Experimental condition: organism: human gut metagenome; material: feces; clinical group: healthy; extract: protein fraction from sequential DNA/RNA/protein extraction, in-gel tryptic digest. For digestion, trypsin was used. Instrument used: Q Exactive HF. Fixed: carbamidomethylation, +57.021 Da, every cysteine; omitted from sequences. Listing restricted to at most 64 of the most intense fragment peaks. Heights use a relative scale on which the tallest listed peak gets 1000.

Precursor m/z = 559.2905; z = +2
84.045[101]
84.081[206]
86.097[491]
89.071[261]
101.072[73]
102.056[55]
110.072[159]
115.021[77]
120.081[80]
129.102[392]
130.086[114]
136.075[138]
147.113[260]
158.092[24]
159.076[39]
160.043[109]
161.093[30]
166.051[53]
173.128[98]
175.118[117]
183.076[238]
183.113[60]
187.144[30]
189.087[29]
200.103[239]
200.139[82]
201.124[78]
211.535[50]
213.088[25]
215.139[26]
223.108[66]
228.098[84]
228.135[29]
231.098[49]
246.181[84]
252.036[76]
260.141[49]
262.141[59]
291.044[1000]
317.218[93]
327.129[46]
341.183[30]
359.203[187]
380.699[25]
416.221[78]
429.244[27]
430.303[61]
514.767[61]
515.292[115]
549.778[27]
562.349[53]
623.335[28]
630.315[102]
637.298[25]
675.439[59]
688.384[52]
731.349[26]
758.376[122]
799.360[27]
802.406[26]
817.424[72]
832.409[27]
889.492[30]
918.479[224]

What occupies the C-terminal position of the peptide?
Lysine, i.e. K.

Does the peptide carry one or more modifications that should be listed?
No modification to report.

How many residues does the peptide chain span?
Length: 10 residues.

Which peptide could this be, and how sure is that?
AQTEEELAVK, probability 99%

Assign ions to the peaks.
84.045 imm(E-H2O), 84.081 imm(K-NH3), 86.097 imm(L/I), 101.072 imm(Q), 102.056 imm(E), 129.102 y(1)-H2O, 130.086 y(1)-NH3, 147.113 y(1), 183.076 b(2)-NH3, 200.103 b(2), 246.181 y(2), 317.218 y(3), 430.303 y(4), 514.767 y(9)-H2O^2, 688.384 y(6), 817.424 y(7), 918.479 y(8)

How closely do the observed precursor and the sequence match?
That is an error of +0.2 ppm, since the calculated m/z is 559.2904.